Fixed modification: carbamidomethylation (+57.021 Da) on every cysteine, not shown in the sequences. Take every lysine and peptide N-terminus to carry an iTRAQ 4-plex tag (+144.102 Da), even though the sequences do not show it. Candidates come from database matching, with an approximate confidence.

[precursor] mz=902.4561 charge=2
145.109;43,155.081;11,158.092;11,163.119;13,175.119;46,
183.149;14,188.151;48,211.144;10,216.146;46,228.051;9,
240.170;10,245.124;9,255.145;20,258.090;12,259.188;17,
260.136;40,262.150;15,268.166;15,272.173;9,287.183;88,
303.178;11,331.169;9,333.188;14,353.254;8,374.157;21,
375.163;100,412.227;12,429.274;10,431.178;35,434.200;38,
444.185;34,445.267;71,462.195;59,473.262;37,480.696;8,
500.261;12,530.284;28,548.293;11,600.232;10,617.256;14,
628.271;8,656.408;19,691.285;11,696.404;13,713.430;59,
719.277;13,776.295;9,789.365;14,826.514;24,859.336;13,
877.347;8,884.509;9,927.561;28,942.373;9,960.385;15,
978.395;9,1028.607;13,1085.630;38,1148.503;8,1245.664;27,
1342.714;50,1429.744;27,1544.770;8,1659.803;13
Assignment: N(+0.98)DSPCGTTIGPILASR, probability 99%
Modified residues: deamidation on N1 | Observed mass: 1802.898 Da
Explained peaks: 175.119 -> y1 | 262.150 -> y2 | 333.188 -> y3 | 656.408 -> y6 | 713.430 -> y7 | 826.514 -> y8 | 927.561 -> y9 | 1028.607 -> y10 | 1085.630 -> y11 | 1245.664 -> y12 | 1342.714 -> y13 | 1429.744 -> y14 | 1544.770 -> y15 | 260.136 -> b1 | 375.163 -> b2 | 462.195 -> b3 | 719.277 -> b5 | 776.295 -> b6 | 877.347 -> b7 | 978.395 -> b8 | 1148.503 -> b10 | 158.092 -> y1-NH3 | 245.124 -> y2-NH3 | 696.404 -> y7-NH3 | 444.185 -> b3-H2O | 859.336 -> b7-H2O | 960.385 -> b8-H2O | 434.200 -> a3 | 691.285 -> a5 | 155.081 -> internal GP | 183.149 -> internal PI-CO | 211.144 -> internal PI | 258.090 -> internal PC | 268.166 -> internal IGP | 145.109 -> whole tag

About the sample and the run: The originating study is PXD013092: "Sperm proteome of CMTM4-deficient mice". The sample was obtained from Mus musculus. Conditions of this sample: material: sperm; itraq mix: Cmtm4 knockout and wild type. Proteins were subjected to digestion with trypsin. What were the spectra measured on? Q Exactive.